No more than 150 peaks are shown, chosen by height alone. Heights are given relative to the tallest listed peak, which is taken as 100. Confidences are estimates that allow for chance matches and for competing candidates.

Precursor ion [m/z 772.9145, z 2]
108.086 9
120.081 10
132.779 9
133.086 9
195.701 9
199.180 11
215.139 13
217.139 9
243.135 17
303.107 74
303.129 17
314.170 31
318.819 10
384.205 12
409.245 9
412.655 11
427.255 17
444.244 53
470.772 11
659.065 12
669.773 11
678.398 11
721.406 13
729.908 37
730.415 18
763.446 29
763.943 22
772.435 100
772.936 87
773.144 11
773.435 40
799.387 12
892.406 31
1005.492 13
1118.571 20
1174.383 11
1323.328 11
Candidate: ELAILLGM[+31.9898]LDPAEK
Estimated probability: 0.40
Observed mass: 1543.814 Da
Fragment ions: a2 (215.139), b2 (243.135), b3 (314.170), b4-H2O (409.245), b4 (427.255), y4 (444.244), y8 (892.406), y9 (1005.492), y10 (1118.571)

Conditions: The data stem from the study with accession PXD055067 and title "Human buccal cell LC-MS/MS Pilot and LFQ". The specimen is from Homo sapiens. Pilot label-free proteomics of buccal cell lysates comparing patients with schizophrenia and matched healthy control subjects, to find easy-to-collect biomarkers. Buccal swab proteins were profiled by data-dependent nanoLC-MS/MS. The sample: material: buccal epithelial cells; clinical group: schizophrenia. The proteins were cleaved with trypsin. Mass spectrometer Q Exactive HF-X, fragmentation HCD.